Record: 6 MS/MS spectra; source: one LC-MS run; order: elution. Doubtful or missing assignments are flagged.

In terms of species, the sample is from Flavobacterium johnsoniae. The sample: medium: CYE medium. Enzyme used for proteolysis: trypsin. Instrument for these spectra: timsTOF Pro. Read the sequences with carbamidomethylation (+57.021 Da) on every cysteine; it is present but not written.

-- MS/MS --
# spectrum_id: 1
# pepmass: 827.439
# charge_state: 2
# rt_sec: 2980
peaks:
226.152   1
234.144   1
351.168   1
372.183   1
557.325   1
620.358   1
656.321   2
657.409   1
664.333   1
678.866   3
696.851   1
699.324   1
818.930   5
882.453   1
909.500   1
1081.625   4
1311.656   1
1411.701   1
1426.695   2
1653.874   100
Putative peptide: KVTNTDLYDVASISK
Match confidence: tentative, 60%
Neutral mass: 1652.863 Da
Annotated peaks:
234.144: y2
818.930: prec-NH3^2
882.453: y8
1426.695: y13
1653.874: prec

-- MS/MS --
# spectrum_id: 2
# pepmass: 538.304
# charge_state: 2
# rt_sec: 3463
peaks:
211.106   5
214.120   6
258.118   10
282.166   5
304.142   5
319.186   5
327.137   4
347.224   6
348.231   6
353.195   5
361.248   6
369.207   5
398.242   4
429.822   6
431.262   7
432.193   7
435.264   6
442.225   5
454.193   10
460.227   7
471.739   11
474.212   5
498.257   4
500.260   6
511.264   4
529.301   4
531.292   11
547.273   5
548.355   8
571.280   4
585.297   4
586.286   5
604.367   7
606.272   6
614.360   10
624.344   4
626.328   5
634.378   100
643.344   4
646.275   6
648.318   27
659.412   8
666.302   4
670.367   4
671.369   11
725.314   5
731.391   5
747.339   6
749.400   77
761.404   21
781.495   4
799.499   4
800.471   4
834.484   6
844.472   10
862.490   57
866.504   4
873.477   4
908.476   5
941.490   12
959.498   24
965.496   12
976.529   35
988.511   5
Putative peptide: VNLDSLSSLK
Match confidence: confident, 99%
Elemental formula: C46H82N12O17
Theoretical neutral mass: 1074.5921 Da
Explained intensity: 48%
Neutral mass: 1074.593 Da
Annotated peaks:
214.120: b2
347.224: y3
442.225: b4
529.301: prec-H2O^2
624.344: b6-H2O
634.378: y6
731.391: y7-H2O
749.400: y7
844.472: y8-H2O
862.490: y8
959.498: y9-NH3
976.529: y9

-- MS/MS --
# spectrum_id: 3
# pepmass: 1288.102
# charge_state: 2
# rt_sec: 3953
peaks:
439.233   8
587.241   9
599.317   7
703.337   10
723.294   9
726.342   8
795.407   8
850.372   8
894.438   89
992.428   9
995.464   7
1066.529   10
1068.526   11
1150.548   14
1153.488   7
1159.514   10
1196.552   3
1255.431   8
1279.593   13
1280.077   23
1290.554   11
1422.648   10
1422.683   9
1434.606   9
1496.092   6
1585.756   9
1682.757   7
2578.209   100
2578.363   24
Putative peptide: EFQAETGNLYNLEATPAEGTTYR
Match confidence: fairly confident, 90%
Elemental formula: C112H167N29O41
Theoretical neutral mass: 2574.1874 Da
Explained intensity: 38%
Neutral mass: 2574.189 Da
Annotated peaks:
439.233: y3
587.241: b5-H2O
703.337: y13-NH3^2
726.342: y6
894.438: y8
995.464: y9
1066.529: y10
1279.593: prec-NH3^2
1422.683: y13
1585.756: y14

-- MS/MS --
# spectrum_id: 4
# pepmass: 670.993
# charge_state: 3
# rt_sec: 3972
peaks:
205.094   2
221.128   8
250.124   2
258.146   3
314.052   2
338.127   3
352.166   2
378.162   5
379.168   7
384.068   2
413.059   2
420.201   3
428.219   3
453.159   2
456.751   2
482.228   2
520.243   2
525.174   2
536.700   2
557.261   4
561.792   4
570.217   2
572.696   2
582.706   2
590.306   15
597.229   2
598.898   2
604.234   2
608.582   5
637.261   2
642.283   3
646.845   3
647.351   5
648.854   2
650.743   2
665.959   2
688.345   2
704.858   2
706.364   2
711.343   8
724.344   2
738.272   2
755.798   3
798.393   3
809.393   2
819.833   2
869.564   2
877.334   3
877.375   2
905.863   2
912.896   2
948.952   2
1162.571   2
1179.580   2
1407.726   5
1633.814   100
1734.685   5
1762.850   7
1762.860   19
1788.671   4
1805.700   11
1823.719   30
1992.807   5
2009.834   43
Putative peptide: TFEPEDIGPNIQLHMNR
Match confidence: confident, 99%
Elemental formula: C87H135N25O28S
Theoretical neutral mass: 2009.9629 Da
Explained intensity: 41%
Neutral mass: 2009.957 Da
Annotated peaks:
221.128: a2
378.162: b3
420.201: y3
557.261: y4
561.792: y9^2
590.306: y10^2
646.845: y11^2
798.393: y6
1162.571: y10-NH3
1407.726: y12
1633.814: y14
1762.850: y15

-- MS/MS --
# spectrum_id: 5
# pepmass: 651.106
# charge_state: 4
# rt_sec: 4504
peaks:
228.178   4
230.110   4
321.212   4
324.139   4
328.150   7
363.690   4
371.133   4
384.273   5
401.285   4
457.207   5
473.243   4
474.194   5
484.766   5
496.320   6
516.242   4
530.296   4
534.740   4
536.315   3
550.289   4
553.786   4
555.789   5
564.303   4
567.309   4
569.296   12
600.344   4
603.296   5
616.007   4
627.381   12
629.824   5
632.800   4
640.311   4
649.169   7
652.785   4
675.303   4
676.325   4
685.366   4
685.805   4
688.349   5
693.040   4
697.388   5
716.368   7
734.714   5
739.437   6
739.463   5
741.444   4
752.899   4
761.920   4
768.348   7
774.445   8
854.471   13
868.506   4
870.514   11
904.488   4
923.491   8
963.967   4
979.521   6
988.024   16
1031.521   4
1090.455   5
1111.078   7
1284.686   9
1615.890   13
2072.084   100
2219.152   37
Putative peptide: GVILFPETQLKPYFNDGSVIHVK
Match confidence: fairly confident, 90%
Elemental formula: C123H189N29O33
Theoretical neutral mass: 2600.4003 Da
Explained intensity: 52%
Neutral mass: 2600.395 Da
Annotated peaks:
230.110: int. TQ
328.150: int. PET
484.766: y9^2
496.320: y4
616.007: y16^3
627.381: b6
688.349: y12^2
697.388: int. PETQLK
739.437: y7
854.471: y8
923.491: y16^2
979.521: y17-NH3^2
988.024: y17^2
1615.890: b14-H2O
2072.084: y18
2219.152: b20

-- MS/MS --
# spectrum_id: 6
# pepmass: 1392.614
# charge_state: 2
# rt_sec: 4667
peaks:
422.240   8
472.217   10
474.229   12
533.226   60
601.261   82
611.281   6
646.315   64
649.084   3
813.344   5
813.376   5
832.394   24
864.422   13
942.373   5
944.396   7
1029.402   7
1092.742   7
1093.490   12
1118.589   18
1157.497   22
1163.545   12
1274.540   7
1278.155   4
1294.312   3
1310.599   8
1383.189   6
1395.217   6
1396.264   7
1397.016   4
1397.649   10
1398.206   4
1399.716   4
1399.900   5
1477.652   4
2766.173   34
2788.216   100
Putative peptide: ADVWEPDESVYWGSETTWLGGDER
Match confidence: fairly confident, 90%
Elemental formula: C124H170N30O44
Theoretical neutral mass: 2783.1987 Da
Explained intensity: 46%
Neutral mass: 2783.213 Da
Annotated peaks:
472.217: b4
533.226: y5
601.261: b5
646.315: y6
813.344: b7
832.394: y7
942.373: b8
1029.402: b9
1163.545: y10
1477.652: b12